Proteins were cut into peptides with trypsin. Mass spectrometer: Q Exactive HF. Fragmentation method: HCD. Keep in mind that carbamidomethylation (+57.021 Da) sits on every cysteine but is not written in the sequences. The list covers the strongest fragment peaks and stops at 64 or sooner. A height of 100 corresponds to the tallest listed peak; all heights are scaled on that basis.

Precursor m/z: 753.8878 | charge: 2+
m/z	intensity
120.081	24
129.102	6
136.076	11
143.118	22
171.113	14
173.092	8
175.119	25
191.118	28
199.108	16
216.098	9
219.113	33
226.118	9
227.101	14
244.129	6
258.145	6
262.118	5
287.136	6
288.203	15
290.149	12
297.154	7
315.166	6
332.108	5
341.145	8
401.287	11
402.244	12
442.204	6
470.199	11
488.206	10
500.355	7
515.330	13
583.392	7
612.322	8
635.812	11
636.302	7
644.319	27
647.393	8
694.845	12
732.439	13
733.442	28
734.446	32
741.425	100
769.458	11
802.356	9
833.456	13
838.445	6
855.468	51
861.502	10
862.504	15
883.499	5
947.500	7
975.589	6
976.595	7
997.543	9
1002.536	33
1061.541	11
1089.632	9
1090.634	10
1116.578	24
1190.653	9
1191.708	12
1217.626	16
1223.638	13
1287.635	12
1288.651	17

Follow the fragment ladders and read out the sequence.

The precursor appears at m/z 753.8878 with charge 2+; its neutral mass is 1505.761 Da.

y ions in order from the C-terminus, measured from water plus a proton (19.018):
y1 175.119: +156.101 = R
y2 288.203: +113.084 = L/I
y3 402.244: +114.041 = N
y4 515.330: +113.086 = L/I
y6 741.425: +226.095 = a gap that could be E + P
y7 855.468: +114.043 = N
y8 1002.536: +147.068 = F
y9 1116.578: +114.042 = N
y10 1217.626: +101.048 = T
Intact peptide (MH+) less the final y ion: 289.14 = a gap (residues unknown)

b ladder (N-terminus first), start = proton (1.007):
b2 219.113: +218.106 = a gap that could be A + F
b3 290.149: +71.036 = A

So far the sequence reads [gap 218.106]ATNFN[gap 226.095]LNLR, with masses in place of the unread parts. Mass does not tell L from I, so L stands for either.

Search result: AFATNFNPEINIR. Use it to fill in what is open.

218.106 Da is AF, whose residues add up to 218.106.
226.095 Da is PE, whose residues add up to 226.095.
Its calculated mass is 1505.763 Da, and the precursor gives 1505.761.

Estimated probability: 0.99
Peaks accounted for: immonium F 120.081 | int. AT 173.092 | y1 175.119 | a2 191.118 | int. PE-CO 199.108 | int. TN 216.098 | b2 219.113 | int. PE 227.101 | int. NF 262.118 | int. ATN 287.136 | y2 288.203 | b3 290.149 | int. NPE 341.145 | y3 402.244 | y4 515.330 | y6 741.425 | y7-NH3 838.445 | y7 855.468 | y8 1002.536 | y9 1116.578 | y10 1217.626
Likely co-fragmented peptide: GIIDSEVGVTPENNGEM[Oxidation]VILR [z=3] - b2 171.113 | y3 401.287 | y4 500.355 | y5 647.393 | y7 833.456 | y8 947.500 | y9 1061.541 | y11 1287.635